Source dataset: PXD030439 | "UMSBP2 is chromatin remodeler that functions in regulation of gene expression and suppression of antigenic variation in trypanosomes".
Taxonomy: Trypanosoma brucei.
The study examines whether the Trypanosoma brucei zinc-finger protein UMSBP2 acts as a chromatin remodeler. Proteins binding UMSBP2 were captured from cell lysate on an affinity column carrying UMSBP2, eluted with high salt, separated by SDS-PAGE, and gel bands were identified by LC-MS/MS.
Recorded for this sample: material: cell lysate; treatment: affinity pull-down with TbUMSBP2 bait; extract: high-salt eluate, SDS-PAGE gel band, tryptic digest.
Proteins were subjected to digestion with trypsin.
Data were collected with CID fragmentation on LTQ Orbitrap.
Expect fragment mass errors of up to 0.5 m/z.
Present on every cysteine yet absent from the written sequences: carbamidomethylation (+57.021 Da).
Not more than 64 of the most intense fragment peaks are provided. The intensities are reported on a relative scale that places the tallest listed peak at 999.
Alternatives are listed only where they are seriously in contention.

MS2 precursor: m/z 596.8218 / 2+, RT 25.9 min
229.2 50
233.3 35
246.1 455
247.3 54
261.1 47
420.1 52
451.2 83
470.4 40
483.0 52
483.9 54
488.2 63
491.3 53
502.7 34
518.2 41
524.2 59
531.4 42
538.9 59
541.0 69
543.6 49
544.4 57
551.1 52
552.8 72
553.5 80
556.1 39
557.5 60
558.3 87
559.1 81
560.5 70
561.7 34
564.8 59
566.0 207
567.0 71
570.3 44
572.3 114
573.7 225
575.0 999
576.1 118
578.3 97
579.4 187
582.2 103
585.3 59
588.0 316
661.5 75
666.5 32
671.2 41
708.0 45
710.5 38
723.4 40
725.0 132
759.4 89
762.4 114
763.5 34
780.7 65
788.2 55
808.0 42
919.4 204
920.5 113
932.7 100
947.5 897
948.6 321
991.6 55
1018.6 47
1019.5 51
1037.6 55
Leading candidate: FIAVQDVSSAR (85%)
Molecular formula: C52H85N15O17; Precursor error: +3.6 ppm; Cleavages seen: 4 of 10
Peak assignments: 246.1 [y2] | 261.1 [b2] | 588.0 [precursor-H2O++] | 762.4 [y7] | 763.5 [y7 13C] | 932.7 [y9] | 947.5 [b9] | 948.6 [b9 13C] | 1018.6 [b10]